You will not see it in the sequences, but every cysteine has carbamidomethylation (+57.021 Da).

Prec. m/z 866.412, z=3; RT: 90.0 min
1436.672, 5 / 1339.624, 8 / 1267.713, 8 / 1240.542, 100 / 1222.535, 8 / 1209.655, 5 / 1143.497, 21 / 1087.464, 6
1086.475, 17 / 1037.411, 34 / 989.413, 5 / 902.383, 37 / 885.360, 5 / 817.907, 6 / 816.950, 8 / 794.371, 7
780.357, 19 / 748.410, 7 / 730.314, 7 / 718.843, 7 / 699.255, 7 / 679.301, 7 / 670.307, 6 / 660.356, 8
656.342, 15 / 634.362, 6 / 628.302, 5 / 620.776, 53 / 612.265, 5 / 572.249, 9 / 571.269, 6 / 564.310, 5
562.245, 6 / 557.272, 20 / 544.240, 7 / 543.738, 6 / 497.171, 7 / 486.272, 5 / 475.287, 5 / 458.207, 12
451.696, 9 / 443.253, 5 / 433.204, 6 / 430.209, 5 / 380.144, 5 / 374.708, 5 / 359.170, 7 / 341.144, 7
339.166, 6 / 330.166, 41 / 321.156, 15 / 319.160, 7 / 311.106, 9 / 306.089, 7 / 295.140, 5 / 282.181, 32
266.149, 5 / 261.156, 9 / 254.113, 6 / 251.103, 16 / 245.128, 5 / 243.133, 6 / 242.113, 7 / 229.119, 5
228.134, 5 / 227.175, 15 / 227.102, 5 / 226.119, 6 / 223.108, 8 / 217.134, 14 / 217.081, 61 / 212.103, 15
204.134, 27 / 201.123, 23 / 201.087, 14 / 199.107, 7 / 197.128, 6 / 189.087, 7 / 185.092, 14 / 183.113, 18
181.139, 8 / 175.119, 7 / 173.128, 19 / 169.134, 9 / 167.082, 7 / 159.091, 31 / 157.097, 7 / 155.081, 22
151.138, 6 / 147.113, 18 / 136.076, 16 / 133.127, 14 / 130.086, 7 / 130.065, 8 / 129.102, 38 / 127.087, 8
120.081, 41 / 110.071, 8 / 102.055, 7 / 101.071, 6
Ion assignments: 147.113 = y1 +K, 204.134 = y2 +G, 319.160 = y3 +N[+0.9840], 433.204 = y4 +N, 562.245 = y5 +E, 902.383 = y8 +PNE, 451.696 = y8++, 989.413 = y9 +S, 1086.475 = y10 +P, 543.738 = y10++, 1143.497 = y11 +G, 572.249 = y11++, 1240.542 = y12 +P, 620.776 = y12++, 1339.624 = y13 +V, 670.307 = y13++, 217.081 = b2 +SE, 330.166 = b3 +I, 443.253 = b4 +I, 129.102 = y1-H2O, 130.086 = y1-NH3, 544.240 = y5-H2O, 885.360 = y8-NH3, 1222.535 = y12-H2O, 612.265 = y12-NH3++, 189.087 = a2, 242.113 = internal-GPS, 339.166 = internal-PGPS, 341.144 = internal-PNE, 458.207 = internal-PSSW, 557.272 = internal-PSSWV, 656.342 = internal-PSSWVV, 699.255 = internal-PNEENN[+0.9840], 102.055 = imm(E), 159.091 = imm(W)
Interpretation: SEIISTAPSSWVVPGPSPNEENN[+0.9840]GK (prob. 0.98)
Theoretical neutral mass: 2596.2293 Da; Bonds covered: 14 of 24; From protein: BCL-6 corepressor (BCOR, Q6W2J9); Precursor neutral mass: 2596.214 Da; Residues whose order the peaks leave open: S1-E2, S5-V12, P18-E20

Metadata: The biological source of the sample is Homo sapiens. Sample details: material: T lymphocyte nuclei; extract: TiO2 phosphopeptide enrichment; silac mix: resting vs IL-2 stimulated 5 min. Cleaved with trypsin. The spectra were recorded with HCD fragmentation.